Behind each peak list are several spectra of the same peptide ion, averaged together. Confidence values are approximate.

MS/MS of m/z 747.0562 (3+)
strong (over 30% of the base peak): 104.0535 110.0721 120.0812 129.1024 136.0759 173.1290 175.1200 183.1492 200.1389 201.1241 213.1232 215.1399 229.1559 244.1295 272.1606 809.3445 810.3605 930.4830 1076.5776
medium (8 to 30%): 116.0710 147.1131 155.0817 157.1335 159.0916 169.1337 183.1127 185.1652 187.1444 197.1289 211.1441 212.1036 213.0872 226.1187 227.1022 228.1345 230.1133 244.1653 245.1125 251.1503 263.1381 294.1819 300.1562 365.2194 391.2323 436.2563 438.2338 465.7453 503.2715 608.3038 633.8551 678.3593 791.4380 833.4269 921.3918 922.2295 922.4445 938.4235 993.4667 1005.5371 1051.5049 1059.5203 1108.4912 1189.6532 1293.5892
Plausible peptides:
- AGIAAGLDPLAMVEPSTGWQVR (0.60)
- something else (0.40)
Peaks accounted for: 930.4830 [y8] | 175.1200 [y1] | 104.0535 [immonium M] | 159.0916 [immonium W] | 833.4269 [y7] | 1059.5203 [y9] | 465.7453 [y8²⁺]

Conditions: organism=Escherichia coli. Fragmented by HCD.